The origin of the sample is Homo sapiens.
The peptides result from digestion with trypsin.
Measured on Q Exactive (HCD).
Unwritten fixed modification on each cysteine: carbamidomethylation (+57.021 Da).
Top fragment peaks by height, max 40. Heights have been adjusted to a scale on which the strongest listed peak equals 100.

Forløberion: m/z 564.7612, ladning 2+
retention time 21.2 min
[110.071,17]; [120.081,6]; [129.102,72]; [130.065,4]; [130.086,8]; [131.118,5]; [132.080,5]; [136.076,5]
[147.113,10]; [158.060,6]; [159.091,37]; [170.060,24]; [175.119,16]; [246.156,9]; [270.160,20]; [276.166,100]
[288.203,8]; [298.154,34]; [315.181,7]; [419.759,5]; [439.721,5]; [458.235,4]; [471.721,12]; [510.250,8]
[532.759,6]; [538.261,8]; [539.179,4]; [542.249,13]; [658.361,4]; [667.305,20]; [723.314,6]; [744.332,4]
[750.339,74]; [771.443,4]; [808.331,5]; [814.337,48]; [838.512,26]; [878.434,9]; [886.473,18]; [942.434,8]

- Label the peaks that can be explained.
  y1 = 175.119, y2 = 276.166, y4 = 538.261, y5 = 667.305, y6 = 814.337, y7 = 942.434, y7 2+ = 471.721, b2 = 315.181, y6-CH4SO = 750.339, y7-CH4SO = 878.434, y7-CH4SO 2+ = 439.721, b2-NH3 = 298.154, p-CH4SO 2+ = 532.759, int M[Oxidation]EFD = 539.179, immonium F = 120.081, immonium W = 159.091

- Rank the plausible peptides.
  WKM[Oxidation]EFDTR (confidence 99%)

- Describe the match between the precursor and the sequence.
  m/z (calc) = 564.7608; error = +0.8 ppm.

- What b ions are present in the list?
  b2.

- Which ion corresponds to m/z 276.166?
  You are looking at y2 at m/z 276.166, which corresponds to the last 2 residues (TR), charge 1+.